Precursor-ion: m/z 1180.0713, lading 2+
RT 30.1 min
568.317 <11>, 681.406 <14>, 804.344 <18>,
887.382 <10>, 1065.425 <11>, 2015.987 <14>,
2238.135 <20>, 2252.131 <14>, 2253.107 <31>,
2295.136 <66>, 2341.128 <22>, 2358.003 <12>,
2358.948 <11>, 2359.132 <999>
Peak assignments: 2359.132 [parent], 804.344 [b7], 681.406 [y5], 2015.987 [y17], 1065.425 [b9], 568.317 [y4], 887.382 [b8-H2O]
Best match: VEDM(+15.99)AELTC(+57.02)LNEASVLH(+57.02)NLK
How sure: 35%
Neutral mass: 2358.128 Da

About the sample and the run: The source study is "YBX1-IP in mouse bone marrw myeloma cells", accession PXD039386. The sample derives from Mus musculus. Sample conditions: material: bone marrow myeloma cells; treatment: immunoprecipitation with anti-YBX1 antibody; extract: YBX1 immunoprecipitate, in-gel trypsin digest. The proteins had been digested by trypsin. Acquisition: CID on Q Exactive HF.